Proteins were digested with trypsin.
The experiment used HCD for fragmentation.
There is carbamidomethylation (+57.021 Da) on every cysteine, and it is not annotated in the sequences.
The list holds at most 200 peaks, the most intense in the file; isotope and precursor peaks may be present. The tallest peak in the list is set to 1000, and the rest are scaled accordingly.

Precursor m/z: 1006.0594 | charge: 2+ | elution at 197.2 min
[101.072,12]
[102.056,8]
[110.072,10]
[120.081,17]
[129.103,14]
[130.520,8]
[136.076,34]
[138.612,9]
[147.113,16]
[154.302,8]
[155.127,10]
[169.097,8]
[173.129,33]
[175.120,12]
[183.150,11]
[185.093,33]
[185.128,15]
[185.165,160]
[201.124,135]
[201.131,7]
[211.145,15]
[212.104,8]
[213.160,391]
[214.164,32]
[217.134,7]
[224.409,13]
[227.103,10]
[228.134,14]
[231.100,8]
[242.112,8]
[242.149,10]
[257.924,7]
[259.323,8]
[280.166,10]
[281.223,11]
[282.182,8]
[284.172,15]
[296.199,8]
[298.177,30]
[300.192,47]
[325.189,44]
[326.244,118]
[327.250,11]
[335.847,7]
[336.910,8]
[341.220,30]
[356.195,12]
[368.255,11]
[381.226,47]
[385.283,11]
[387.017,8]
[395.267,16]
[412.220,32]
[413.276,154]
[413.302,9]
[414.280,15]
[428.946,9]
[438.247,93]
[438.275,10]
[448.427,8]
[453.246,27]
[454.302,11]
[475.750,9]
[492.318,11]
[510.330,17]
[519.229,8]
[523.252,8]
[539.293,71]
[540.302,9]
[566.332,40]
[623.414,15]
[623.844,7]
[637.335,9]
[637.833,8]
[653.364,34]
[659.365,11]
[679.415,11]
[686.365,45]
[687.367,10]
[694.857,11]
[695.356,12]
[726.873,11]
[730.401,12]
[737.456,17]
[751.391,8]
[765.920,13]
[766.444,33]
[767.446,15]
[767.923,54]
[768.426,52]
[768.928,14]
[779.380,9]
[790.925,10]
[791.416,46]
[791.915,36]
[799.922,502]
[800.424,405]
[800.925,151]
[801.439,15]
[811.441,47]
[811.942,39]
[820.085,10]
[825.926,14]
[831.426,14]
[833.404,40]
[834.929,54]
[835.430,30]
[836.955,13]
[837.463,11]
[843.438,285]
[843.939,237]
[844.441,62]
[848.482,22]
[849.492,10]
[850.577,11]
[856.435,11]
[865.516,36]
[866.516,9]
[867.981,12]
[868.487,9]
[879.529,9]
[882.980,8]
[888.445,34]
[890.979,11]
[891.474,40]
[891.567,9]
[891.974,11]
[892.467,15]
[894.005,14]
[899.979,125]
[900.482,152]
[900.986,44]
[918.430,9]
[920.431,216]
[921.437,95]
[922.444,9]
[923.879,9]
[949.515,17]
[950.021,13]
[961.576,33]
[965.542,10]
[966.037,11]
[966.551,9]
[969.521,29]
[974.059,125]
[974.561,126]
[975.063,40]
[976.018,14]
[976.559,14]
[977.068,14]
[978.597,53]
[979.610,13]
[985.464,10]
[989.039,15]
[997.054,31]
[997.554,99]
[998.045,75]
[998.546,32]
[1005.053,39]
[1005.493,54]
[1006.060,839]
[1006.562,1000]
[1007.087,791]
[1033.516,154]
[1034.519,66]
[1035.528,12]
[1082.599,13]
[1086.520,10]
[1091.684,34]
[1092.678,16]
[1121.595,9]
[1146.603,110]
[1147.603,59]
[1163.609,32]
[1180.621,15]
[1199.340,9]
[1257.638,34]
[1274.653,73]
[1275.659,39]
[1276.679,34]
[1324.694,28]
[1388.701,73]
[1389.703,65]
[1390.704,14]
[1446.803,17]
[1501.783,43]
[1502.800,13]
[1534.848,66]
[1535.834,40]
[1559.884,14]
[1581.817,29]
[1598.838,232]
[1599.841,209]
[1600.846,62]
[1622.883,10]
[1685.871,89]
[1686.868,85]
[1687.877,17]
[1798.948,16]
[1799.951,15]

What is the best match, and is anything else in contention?
LVISPLNQLLSM(+15.99)FTGPHK
Certainty: 0.99

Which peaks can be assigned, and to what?
1006.562  p²⁺ isotope
1006.060  p²⁺
799.922  y14²⁺
800.424  y14²⁺ isotope
213.160  b2
843.438  y15²⁺
843.939  y15²⁺ isotope
1598.838  y14
920.431  y8
1599.841  y14 isotope
185.165  a2
1033.516  y9
413.276  b4
900.482  y16²⁺ isotope
800.925  y14²⁺ 2nd isotope
201.124  int IS
974.561  p-CH4SO²⁺ isotope
899.979  y16²⁺
974.059  p-CH4SO²⁺
326.244  b3
1146.603  y10
921.437  y8 isotope
438.247  y4
1685.871  y15
1686.868  y15 isotope
1274.653  y11
1388.701  y12
539.293  y5
1034.519  y9 isotope
1534.848  y14-CH4SO
1389.703  y12 isotope
1600.846  y14 2nd isotope
844.441  y15²⁺ 2nd isotope
1147.603  y10 isotope
767.923  y14-CH4SO²⁺
834.929  y15-NH3²⁺
978.597  b9
768.426  y14-CH4SO²⁺ isotope
381.226  y3
300.192  int VIS
811.441  y15-CH4SO²⁺
791.416  y14-NH3²⁺
686.365  y6
900.986  y16²⁺ 2nd isotope
325.189  int PLN
1501.783  y13
566.332  int PLNQL
975.063  p-CH4SO²⁺ 2nd isotope
891.474  y16-NH3²⁺
833.404  y7
1275.659  y11 isotope
811.942  y15-CH4SO²⁺ isotope
791.915  y14-NH3²⁺ isotope
865.516  b8
1091.684  b10
1257.638  y11-NH3
185.093  int SP
961.576  b9-NH3
173.129  int IS-CO
412.220  int SPLN
214.164  b2 isotope
997.054  p-H2O²⁺
835.430  y15-NH3²⁺ isotope
298.177  int ISP
1581.817  y14-NH3
969.521  y9-CH4SO
1324.694  y12-CH4SO
453.246  int PLNQ
848.482  b8-NH3
120.081  Imm-F
510.330  b5
949.515  y17²⁺
737.456  b7
1687.877  y15 2nd isotope
395.267  b4-H2O
1798.948  y16
147.113  y1
1092.678  b10 isotope
211.145  int PL
623.414  b6
284.172  y2
414.280  b4 isotope
1799.951  y16 isotope
768.928  y14-CH4SO²⁺ 2nd isotope
129.103  y1-H2O
1390.704  y12 2nd isotope
228.134  int LN
1082.599  y10-CH4SO
950.021  y17²⁺ isotope
1035.528  y9 2nd isotope
867.981  y16-CH4SO²⁺
101.072  Imm-Q
356.195  int LNQ
695.356  y12²⁺ isotope
891.974  y16-NH3²⁺ isotope
183.150  int PL-CO
492.318  b5-H2O
385.283  a4
694.857  y12²⁺
890.979  y16-H2O²⁺
679.415  int PLNQLL
856.435  y8-CH4SO
327.250  b3 isotope
849.492  b8-NH3 isotope
242.149  int QL
280.166  int ISP-H2O
110.072  Imm-H
687.367  y6 isotope
922.444  y8 2nd isotope
868.487  y16-CH4SO²⁺ isotope
866.516  b8 isotope
751.391  y13²⁺
282.182  int VIS-H2O

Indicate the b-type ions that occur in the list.
b2, b3, b4, b5, b6, b7, b8, b9 and b10.

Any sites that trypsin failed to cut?
Zero missed sites.

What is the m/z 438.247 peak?
mz=438.247; ion=y4; description=the last 4 residues (GPHK), charge 1+